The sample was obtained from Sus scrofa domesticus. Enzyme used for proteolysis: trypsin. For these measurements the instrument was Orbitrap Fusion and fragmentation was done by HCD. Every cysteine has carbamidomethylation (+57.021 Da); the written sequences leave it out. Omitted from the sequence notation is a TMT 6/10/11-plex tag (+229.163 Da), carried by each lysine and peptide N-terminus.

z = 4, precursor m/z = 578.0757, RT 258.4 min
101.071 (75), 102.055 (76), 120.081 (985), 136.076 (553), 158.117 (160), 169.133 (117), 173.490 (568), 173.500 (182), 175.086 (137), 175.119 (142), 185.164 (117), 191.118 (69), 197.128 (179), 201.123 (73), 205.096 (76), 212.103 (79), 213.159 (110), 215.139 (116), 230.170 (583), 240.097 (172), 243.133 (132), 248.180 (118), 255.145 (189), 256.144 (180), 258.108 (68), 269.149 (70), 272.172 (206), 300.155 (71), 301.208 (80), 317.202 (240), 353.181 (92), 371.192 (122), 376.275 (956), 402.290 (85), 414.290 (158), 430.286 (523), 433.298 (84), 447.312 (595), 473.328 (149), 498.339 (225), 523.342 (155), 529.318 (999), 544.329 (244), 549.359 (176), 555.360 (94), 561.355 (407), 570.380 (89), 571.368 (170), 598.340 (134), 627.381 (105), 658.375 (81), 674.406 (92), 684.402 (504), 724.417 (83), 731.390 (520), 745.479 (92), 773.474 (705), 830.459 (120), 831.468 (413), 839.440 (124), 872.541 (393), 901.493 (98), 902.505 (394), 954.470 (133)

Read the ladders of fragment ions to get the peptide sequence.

Precursor (4+) at m/z 578.0757: neutral mass 2308.274 Da.

Here is the y series, read from the C-terminus and starting from water plus a proton (19.018):
y1 376.275: +357.257 = K(+229.16)
y2 447.312: +71.037 = A
y3 561.355: +114.043 = N
y4 724.417: +163.062 = Y
y5 839.440: +115.023 = D
y6 954.470: +115.030 = D
From the last y ion to the whole peptide (MH+): 1354.81 = an open gap

Stepping through the b ions from the N-terminus, beginning from a proton (1.007):
b1 317.202: +316.195 = S with the terminal +229.16
b2 430.286: +113.084 = L/I
b4 674.406: +244.120 = a gap consistent with F + P, or L/I + M
b5 773.474: +99.068 = V
b6 872.541: +99.067 = V

Across the two ladders, b 872.541 to the complement of y 954.470: 483.28 = an open gap

Putting the steps together: SL<gap 244.120>VV<gap 483.28>DDYNAK. This is not a full sequence. Any L could be I.

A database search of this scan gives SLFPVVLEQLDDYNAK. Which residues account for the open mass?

FP accounts for the 244.120 gap (calc. 244.121).
LEQL accounts for the 483.28 gap (calc. 483.269).
The whole peptide comes to 2308.272 Da, against 2308.274 measured.

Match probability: 0.99
Fragment ions: {"376.275": "y1 +K", "447.312": "y2 +A", "561.355": "y3 +N", "724.417": "y4 +Y", "839.440": "y5 +D", "954.470": "y6 +D", "317.202": "b1 +S", "430.286": "b2 +L", "674.406": "b4 +FP", "773.474": "b5 +V", "872.541": "b6 +V", "544.329": "y3-NH3", "402.290": "a2", "549.359": "a3", "745.479": "a5", "169.133": "internal PV-CO", "185.164": "internal VL-CO", "197.128": "internal PV", "213.159": "internal VL", "215.139": "internal LE-CO", "240.097": "internal EQ-H2O", "243.133": "internal LE", "258.108": "internal EQ", "353.181": "internal LEQ-H2O", "371.192": "internal LEQ", "101.071": "Imm-Q", "102.055": "Imm-E", "120.081": "Imm-F", "136.076": "Imm-Y", "230.170": "cleaved tag"}